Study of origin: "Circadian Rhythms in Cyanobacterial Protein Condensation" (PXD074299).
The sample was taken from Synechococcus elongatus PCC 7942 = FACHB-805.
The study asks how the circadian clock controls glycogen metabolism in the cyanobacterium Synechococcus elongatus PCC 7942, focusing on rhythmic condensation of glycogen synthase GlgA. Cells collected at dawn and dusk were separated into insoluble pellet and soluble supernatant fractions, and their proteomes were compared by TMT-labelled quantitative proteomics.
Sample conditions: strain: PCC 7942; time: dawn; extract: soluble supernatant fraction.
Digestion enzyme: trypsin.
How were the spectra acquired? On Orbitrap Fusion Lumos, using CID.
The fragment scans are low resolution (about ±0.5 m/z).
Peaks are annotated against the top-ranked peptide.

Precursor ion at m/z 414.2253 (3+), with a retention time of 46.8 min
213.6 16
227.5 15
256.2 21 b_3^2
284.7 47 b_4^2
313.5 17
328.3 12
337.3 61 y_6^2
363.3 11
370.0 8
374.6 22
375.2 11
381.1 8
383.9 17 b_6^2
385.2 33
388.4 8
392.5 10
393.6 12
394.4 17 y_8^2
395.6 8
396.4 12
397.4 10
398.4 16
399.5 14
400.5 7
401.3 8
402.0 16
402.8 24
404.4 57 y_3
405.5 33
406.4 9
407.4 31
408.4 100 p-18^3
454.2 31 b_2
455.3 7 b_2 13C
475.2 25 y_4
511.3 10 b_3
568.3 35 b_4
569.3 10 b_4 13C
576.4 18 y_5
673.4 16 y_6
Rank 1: [+229.1629]-SHGGPTAQTR
Conf.: firm
Chemical formula: C48[13C]4H86N17[15N]O17 | Theoretical neutral mass: 1239.6523 Da | Intensity explained: 56% | Observed mass: 1239.654 Da